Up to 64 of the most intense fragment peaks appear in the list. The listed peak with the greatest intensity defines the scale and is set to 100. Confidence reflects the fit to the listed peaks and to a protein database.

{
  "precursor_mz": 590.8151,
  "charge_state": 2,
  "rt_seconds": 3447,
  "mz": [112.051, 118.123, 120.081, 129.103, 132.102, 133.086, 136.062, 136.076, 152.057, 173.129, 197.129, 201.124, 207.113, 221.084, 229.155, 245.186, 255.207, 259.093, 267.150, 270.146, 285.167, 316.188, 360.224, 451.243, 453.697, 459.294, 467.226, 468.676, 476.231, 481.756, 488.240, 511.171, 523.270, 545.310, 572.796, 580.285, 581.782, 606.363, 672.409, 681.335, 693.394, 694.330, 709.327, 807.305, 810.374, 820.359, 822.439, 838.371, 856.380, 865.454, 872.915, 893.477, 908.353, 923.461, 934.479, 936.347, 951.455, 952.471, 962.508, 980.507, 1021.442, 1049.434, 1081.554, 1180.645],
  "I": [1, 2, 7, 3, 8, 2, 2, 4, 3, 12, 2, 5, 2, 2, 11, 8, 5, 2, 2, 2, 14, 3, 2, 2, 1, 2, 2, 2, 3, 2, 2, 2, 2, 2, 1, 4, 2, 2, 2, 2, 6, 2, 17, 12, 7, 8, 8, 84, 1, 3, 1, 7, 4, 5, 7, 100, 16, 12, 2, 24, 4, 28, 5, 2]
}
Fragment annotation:
y(3) 360.224
y(4) 459.294
y(5) 606.363
y(6) 693.394
y(7) 822.439
y(8) 893.477
y(9) 980.507
y(10) 1081.554
b(2) 201.124
b(5) 488.240
y(1)-H2O 129.103
y(2)-NH3 229.155
y(9)-H2O^2 481.756
b(3)-H2O 270.146
a(2) 173.129
Imm-F 120.081
Sequence: VTSAESFVNVK 99%
Mods: none; Explained intensity: 20%; Bond coverage: 8 of 10; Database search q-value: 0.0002; Measured neutral mass: 1179.616 Da; Residues whose order the peaks leave open: N9-K11

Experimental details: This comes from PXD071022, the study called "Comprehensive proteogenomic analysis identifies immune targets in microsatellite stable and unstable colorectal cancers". Organism: Homo sapiens. Conditions of this sample: material: primary tumor tissue (colon); clinical group: gastrointestinal stromal tumor; extract: HLA class I peptides (W6/32 immunoprecipitation). These peptides were analyzed without prior protease digestion. Instrument | Orbitrap Ascend.